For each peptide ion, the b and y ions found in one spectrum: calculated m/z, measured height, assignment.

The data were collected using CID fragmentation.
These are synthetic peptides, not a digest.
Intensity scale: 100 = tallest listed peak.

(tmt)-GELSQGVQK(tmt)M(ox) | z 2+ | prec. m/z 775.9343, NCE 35
[416.234,1] b2; [529.318,1] b3; [693.411,7] b9++; [744.409,100] b5; [900.499,1] b7

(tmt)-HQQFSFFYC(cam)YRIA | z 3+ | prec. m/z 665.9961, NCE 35
[203.139,2] y2; [248.147,13] b2++; [312.177,24] b3++; [341.671,5] y5++; [359.240,13] y3;
[367.229,15] b1; [385.711,36] b4++; [423.202,15] y6++; [429.227,56] b5++; [495.288,25] b2;
[496.737,11] y7++; [502.761,55] b6++; [522.303,42] y4; [570.271,16] y8++; [576.295,100] b7++;
[613.787,40] y9++; [623.346,38] b3; [657.827,47] b8++; [682.334,64] y5; [687.321,4] y10++;
[737.842,18] b9++; [751.350,5] y11++; [770.415,16] b4; [815.380,11] y12++; [819.374,15] b10++;
[845.397,98] y6; [857.447,18] b5; [897.425,58] b11++; [953.967,4] b12++; [992.466,49] y7;
[1004.515,16] b6; [1139.534,16] y8; [1151.583,9] b7; [1226.566,13] y9; [1373.635,4] y10

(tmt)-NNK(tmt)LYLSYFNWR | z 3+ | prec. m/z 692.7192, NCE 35
[344.213,14] b1; [361.198,5] y2; [393.190,2] y5++; [408.261,42] b3++; [458.256,12] b2;
[464.803,74] b4++; [475.241,9] y3; [546.334,100] b5++; [602.876,79] b6++; [622.310,14] y4;
[631.322,5] y9++; [646.392,44] b7++; [727.924,30] b8++; [785.373,16] y5; [801.458,26] b9++;
[809.951,23] y10++; [815.514,5] b3; [858.480,56] b10++; [866.972,28] y11++; [872.405,56] y6;
[928.598,5] b4; [951.519,28] b11++; [985.489,40] y7; [1091.661,2] b5; [1148.552,28] y8;
[1261.636,9] y9

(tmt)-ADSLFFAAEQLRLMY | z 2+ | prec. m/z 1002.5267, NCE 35
[301.207,13] b1; [416.234,100] b2; [476.750,2] y7++; [503.266,42] b3; [512.268,1] y8++;
[547.787,2] y9++; [582.307,12] y4; [616.350,59] b4; [621.321,2] y10++; [694.855,2] y11++;
[695.391,13] y5; [751.397,5] y12++; [763.419,89] b5; [789.927,47] b12++; [794.913,2] y13++;
[823.449,47] y6; [846.470,27] b13++; [852.427,2] y14++; [910.487,65] b6; [911.990,75] b14++;
[952.492,24] y7; [981.524,33] b7; [1023.529,42] y8; [1052.561,43] b8; [1094.566,60] y9;
[1181.604,48] b9; [1241.635,62] y10; [1309.663,17] b10; [1388.703,51] y11; [1422.747,11] b11;
[1501.787,14] y12; [1578.848,1] b12; [1588.819,72] y13; [1703.846,15] y14

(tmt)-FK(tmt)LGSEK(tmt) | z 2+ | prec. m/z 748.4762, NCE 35
[376.276,40] y1; [377.239,10] b1; [505.318,100] y2; [560.361,2] y6++; [592.350,17] y3;
[649.372,5] y4; [904.602,7] b4; [991.634,26] b5; [1119.714,17] y6; [1120.677,17] b6

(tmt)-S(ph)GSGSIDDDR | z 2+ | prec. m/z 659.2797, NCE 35
[290.146,100] y2; [317.146,3] y5++; [389.172,2] y7++; [397.169,20] b1; [405.173,39] y3;
[432.688,4] y8++; [454.190,5] b2; [461.199,5] y9++; [520.200,17] y4; [541.222,27] b3;
[598.244,21] b4; [633.284,18] y5; [685.276,2] b5; [720.316,8] y6; [777.337,13] y7;
[798.360,3] b6; [864.369,12] y8; [913.387,30] b7; [921.391,26] y9; [1028.413,62] b8;
[1143.440,22] b9

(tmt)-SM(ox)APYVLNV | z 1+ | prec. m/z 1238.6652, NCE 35
[464.238,8] b2; [535.275,20] b3; [632.328,1] b4; [704.398,15] y6; [775.435,4] y7;
[795.391,26] b5; [894.459,85] b6; [922.470,3] y8; [1007.543,100] b7; [1121.586,52] b8

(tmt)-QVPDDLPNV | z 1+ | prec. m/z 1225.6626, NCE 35
[358.229,5] b1; [457.297,20] b2; [669.377,18] b4; [769.373,11] y7; [784.404,100] b5;
[868.441,5] y8; [897.488,63] b6; [994.541,2] b7; [1108.584,8] b8

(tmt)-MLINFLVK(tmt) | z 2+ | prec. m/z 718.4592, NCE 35
[361.211,58] b1; [376.276,66] y1; [474.295,86] b2; [475.344,58] y2; [587.379,66] b3;
[588.428,57] y3; [701.422,42] b4; [735.497,28] y4; [848.490,45] b5; [849.540,100] y5;
[961.574,51] b6; [962.624,77] y6; [1060.643,45] b7; [1075.708,46] y7

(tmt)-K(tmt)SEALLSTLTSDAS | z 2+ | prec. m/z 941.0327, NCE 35
[480.194,3] y5; [587.428,3] b1; [594.374,9] b7++; [644.897,9] b8++; [694.325,2] y7;
[701.440,8] b9++; [751.963,20] b10++; [795.479,3] b11++; [803.503,5] b3; [852.993,100] b12++;
[874.540,7] b4; [888.511,47] b13++; [987.624,8] b5; [1100.708,13] b6; [1187.740,5] b7;
[1288.788,3] b8; [1401.872,3] b9

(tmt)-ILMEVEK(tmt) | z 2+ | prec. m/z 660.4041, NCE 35
[343.254,58] b1; [376.276,44] y1; [456.338,52] b2; [505.318,31] y2; [587.379,40] b3;
[604.387,49] y3; [716.421,50] b4; [733.429,42] y4; [815.490,24] b5; [864.470,62] y5;
[944.532,41] b6; [977.554,100] y6

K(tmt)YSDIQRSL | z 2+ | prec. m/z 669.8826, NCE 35
[375.235,2] y3; [418.739,1] b5++; [482.769,2] b6++; [503.294,7] y4; [521.328,7] b2;
[560.819,20] b7++; [604.335,17] b8++; [608.361,7] b3; [616.378,89] y5; [723.387,100] b4;
[731.405,2] y6; [818.437,3] y7; [836.472,11] b5; [964.530,7] b6; [981.500,3] y8

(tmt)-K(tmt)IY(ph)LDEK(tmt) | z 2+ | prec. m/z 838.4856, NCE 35
[376.276,22] y1; [488.733,4] y5++; [505.318,90] y2; [586.330,7] b5++; [587.428,26] b1;
[620.345,7] y3; [650.851,1] b6++; [700.512,10] b2; [733.429,3] y4; [943.542,3] b3;
[976.459,9] y5; [1056.626,5] b4; [1089.543,19] y6; [1171.653,100] b5; [1300.695,17] b6

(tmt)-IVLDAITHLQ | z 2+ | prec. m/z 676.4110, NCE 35
[343.254,3] b1; [397.219,6] y3; [442.323,3] b2; [498.267,6] y4; [546.834,79] b8++;
[555.407,3] b3; [603.376,100] b9++; [611.351,3] y5; [670.434,9] b4; [682.388,1] y6;
[741.471,8] b5; [854.555,20] b6; [910.499,1] y8; [955.603,29] b7; [1009.568,2] y9;
[1092.661,2] b8; [1205.745,1] b9